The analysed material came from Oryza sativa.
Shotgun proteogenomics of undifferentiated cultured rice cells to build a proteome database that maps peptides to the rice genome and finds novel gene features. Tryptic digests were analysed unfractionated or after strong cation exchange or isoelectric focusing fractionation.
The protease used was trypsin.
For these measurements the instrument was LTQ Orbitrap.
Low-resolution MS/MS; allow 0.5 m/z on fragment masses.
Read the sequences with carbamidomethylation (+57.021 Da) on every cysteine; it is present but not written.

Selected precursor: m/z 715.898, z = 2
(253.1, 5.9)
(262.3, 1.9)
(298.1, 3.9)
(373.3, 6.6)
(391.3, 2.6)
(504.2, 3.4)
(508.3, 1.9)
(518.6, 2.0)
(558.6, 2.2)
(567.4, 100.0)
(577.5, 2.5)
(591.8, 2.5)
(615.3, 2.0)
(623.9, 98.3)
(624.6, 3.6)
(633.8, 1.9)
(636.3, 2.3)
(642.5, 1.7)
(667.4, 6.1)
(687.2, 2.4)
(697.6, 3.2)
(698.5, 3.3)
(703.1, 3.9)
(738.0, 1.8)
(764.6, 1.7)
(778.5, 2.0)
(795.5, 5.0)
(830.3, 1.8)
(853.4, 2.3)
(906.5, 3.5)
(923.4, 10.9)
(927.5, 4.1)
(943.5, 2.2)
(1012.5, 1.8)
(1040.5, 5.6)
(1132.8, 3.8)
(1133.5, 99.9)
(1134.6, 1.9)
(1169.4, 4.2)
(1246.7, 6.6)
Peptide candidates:
1) LALPIQQYLEDK, 99%
Formula: C66H107N15O20
Share of listed intensity explained: 84%
Bonds covered: 7 of 11
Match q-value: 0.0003
From protein: Carbamoyl phosphate synthase arginine-specific large chain, chloroplastic (CARB, B9EXM2)
Residues: 719-730
Protein's organism: Oryza sativa
Peaks accounted for:
567.4  y(9)++
1133.5  y(9)
623.9  y(10)++
923.4  y(7)
1246.7  y(10)
667.4  y(5)
1040.5  b(9)
795.5  y(6)
927.5  b(8)
298.1  b(3)
504.2  y(4)
391.3  y(3)
636.3  b(6)
508.3  b(5)
1134.6  y(9) M+1
764.6  b(7)